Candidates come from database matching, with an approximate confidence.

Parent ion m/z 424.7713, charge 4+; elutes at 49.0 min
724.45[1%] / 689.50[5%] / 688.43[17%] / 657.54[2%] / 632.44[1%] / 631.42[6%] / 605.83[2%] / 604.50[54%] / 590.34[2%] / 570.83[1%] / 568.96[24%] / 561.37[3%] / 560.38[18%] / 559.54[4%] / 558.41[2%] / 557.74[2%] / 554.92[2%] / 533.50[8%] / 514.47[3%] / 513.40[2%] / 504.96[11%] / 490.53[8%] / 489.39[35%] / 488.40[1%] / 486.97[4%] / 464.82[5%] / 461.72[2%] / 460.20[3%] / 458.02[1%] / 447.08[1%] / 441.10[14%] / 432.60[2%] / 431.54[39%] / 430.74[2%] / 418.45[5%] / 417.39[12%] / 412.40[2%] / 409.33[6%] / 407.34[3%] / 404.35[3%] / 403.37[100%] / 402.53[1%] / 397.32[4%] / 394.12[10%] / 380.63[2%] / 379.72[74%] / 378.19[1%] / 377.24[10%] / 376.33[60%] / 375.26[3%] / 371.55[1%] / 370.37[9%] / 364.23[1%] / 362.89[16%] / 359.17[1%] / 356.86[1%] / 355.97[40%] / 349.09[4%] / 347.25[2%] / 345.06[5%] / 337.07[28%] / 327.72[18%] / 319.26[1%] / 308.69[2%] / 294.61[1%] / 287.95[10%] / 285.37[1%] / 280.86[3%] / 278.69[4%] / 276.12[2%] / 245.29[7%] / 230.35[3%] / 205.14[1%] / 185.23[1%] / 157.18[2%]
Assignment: [TMT6plex]-K[TMT6plex]HHFGAALK[TMT6plex] (99%)
Modifications: a TMT 6/10/11-plex tag on the N-terminus, a TMT 6/10/11-plex tag on K1 and a TMT 6/10/11-plex tag on K9
Bond coverage: 7 of 8
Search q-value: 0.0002
Protein: 40S ribosomal protein S23 (PAPYR_5331, A0ABQ8UK59)
Observed mass: 1695.056 Da
Stretches of unproven order: K1-H2
Interpreted peaks: 337.07 (b_4+++) | 355.97 (b_5+++) | 362.89 (b_2++) | 376.33 (y_1+) | 377.24 (y_1+ 13C) | 379.72 (b_6+++) | 403.37 (b_7+++) | 431.54 (b_3++) | 441.10 (b_8+++) | 486.97 (y_7++) | 489.39 (y_2+) | 490.53 (y_2+ 13C) | 504.96 (b_4++) | 533.50 (b_5++) | 560.38 (y_3+) | 561.37 (y_3+ 13C) | 568.96 (b_6++) | 604.50 (b_7++) | 631.42 (y_4+) | 632.44 (y_4+ 13C) | 688.43 (y_5+) | 689.50 (y_5+ 13C)

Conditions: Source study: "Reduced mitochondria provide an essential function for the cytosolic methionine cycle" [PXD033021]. This sample is of Paratrimastix pyriformis origin. Sample details: material: cells; tmt channels: differential centrifugation subcellular fractions (LOPIT). For digestion, trypsin was used. Which instrument and fragmentation? Orbitrap Fusion and CID. The fragment scans are low resolution (about ±0.5 m/z).